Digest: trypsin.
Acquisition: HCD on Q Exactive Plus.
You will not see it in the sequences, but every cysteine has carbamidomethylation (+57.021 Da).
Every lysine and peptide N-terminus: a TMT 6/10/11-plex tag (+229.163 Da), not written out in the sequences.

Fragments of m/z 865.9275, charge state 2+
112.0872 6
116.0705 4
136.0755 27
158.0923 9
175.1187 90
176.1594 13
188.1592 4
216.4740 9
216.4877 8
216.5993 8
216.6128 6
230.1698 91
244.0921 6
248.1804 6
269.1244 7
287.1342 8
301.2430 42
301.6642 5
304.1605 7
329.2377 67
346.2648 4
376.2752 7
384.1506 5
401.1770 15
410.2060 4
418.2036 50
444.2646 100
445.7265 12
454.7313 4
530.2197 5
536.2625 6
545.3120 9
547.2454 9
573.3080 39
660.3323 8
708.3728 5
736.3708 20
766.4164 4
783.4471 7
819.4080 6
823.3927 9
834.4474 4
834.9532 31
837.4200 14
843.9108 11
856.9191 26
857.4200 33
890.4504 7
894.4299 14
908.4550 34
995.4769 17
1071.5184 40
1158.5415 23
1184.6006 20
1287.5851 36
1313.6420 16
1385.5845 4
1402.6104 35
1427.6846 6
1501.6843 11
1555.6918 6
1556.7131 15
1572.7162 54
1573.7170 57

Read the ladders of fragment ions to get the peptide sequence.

For the precursor at m/z 865.9275 in charge state 2+, the neutral mass is 1729.840 Da.

The y-ion series, read from the C-terminus, with a start of 19.018 (water plus a proton):
y1 175.1187: +156.1009 = R
y2 304.1605: +129.0418 = E
y3 418.2036: +114.0431 = N
y4 547.2454: +129.0418 = E
y5 660.3323: +113.0869 = L/I
y6 823.3927: +163.0604 = Y
y7 894.4299: +71.0372 = A
y8 995.4769: +101.0470 = T
y9 1158.5415: +163.0646 = Y
y10 1287.5851: +129.0436 = E
y11 1402.6104: +115.0253 = D
Intact peptide (MH+) less the final y ion: 328.24 = V with the terminal +229.16

The b ions, taken from the N-terminus, build up from a proton (1.007):
b1 329.2377: +328.2304 = V with the terminal +229.16
b2 444.2646: +115.0269 = D
b3 573.3080: +129.0434 = E
b4 736.3708: +163.0628 = Y
b5 837.4200: +101.0492 = T
b6 908.4550: +71.0350 = A
b7 1071.5184: +163.0634 = Y
b8 1184.6006: +113.0822 = L/I
b9 1313.6420: +129.0414 = E
b10 1427.6846: +114.0426 = N
The gap from the last b ion to the whole peptide (MH+, less water) is 285.15, which corresponds to a gap that may be E + R, or V + W (this step gives no order)

The spectrum is assigned to VDEYTAYIENER, calculated mass 1729.836 Da. The mass differences alone cannot distinguish L from I.

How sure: near certain
Assignments: y1 at 175.1187, y2 at 304.1605, y3 at 418.2036, y4 at 547.2454, y5 at 660.3323, y6 at 823.3927, y7 at 894.4299, y8 at 995.4769, y9 at 1158.5415, y10 at 1287.5851, y11 at 1402.6104, b1 at 329.2377, b2 at 444.2646, b3 at 573.3080, b4 at 736.3708, b5 at 837.4200, b6 at 908.4550, b7 at 1071.5184, b8 at 1184.6006, b9 at 1313.6420, b10 at 1427.6846, y1-NH3 at 158.0923, y2-NH3 at 287.1342, y3-NH3 at 401.1770, y4-NH3 at 530.2197, y11-NH3 at 1385.5845, b5-H2O at 819.4080, b6-H2O at 890.4504, a1 at 301.2430, a3 at 545.3120, a4 at 708.3728, prec-H2O(2+) at 856.9191, int. EN at 244.0921, imm(R-NH3) at 112.0872, imm(Y) at 136.0755, cleaved tag at 230.1698, prec-H2O(2+) iso1 at 857.4200